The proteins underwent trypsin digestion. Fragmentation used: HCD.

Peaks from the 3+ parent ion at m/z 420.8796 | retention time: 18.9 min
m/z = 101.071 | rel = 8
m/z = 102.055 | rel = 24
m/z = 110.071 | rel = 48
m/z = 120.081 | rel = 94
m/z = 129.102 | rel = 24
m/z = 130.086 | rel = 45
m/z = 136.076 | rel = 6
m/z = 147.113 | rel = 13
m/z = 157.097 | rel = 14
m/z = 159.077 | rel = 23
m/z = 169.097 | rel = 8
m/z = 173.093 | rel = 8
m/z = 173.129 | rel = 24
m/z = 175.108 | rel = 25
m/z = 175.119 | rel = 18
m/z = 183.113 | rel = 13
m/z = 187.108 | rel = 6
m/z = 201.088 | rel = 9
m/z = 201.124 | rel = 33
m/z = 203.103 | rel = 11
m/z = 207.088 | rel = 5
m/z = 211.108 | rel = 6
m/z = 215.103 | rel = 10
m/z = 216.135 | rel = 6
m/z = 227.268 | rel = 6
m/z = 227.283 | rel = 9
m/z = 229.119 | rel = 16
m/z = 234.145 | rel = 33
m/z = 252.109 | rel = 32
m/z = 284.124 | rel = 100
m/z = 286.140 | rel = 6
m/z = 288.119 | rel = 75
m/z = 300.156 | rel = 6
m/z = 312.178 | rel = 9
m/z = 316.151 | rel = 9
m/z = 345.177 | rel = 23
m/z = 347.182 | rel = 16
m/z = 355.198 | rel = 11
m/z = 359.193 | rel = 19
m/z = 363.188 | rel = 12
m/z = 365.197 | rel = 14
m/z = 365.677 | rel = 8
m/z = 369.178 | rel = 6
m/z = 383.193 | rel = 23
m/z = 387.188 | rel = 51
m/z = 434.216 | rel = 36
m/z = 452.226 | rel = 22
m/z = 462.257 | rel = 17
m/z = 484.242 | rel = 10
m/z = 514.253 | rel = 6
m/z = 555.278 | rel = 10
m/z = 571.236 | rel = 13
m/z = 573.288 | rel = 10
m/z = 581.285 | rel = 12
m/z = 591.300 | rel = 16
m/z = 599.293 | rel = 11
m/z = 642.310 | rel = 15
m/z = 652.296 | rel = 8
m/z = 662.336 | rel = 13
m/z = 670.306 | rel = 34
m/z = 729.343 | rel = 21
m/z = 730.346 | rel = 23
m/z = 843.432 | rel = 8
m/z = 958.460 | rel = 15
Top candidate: HNISFAEVESK (secure, 99%)
Mods: none | Formula: C55H85N15O19 | Monoisotopic mass: 1259.6146 Da | Precursor mass error: +1.9 ppm | Share of listed intensity explained: 43% | Precursor neutral mass: 1259.617 Da | Stretches of unproven order: H1-N2
Peak annotations: Imm-E 102.055 | Imm-H 110.071 | Imm-F 120.081 | y1-H2O 129.102 | y1-NH3 130.086 | y1 147.113 | y3-H2O^2 173.093 | y2-H2O 216.135 | y2 234.145 | b2 252.109 | internal-AEV 300.156 | internal-VES 316.151 | y3-H2O 345.177 | b3-H2O 347.182 | y3 363.188 | b3 365.197 | b4-H2O 434.216 | b4 452.226 | y4 462.257 | y5-H2O 573.288 | b5-H2O 581.285 | y5 591.300 | b5 599.293 | y6 662.336